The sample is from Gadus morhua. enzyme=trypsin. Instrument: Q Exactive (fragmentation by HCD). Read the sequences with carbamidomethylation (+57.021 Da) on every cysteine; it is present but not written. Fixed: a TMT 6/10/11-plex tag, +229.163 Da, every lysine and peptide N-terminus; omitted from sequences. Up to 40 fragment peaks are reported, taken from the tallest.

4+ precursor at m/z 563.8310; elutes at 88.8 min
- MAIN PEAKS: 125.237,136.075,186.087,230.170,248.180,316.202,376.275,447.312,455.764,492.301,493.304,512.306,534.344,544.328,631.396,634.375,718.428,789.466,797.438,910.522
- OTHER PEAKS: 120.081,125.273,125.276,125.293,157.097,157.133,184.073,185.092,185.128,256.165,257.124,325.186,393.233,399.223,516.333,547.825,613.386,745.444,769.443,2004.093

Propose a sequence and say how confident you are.
1) YVAAYLLAALGGAASPSAK - near certain

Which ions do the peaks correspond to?
  797.438 b5
  631.396 y4
  634.375 b4
  910.522 b6
  534.344 y3
  136.075 imm(Y)
  447.312 y2
  376.275 y1
  316.202 y4++
  230.170 intact tag
  718.428 y5
  492.301 b2
  789.466 y6
  186.087 int(GGA)
  393.233 b1
  185.092 int(SP)
  769.443 a5
  257.124 int(GGAA)
  185.128 int(LA)
  157.097 int(SP-CO)
  613.386 y4-H2O
  256.165 int(LAA)
  516.333 y3-H2O
  157.133 int(LA-CO)

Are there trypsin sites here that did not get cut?
Zero.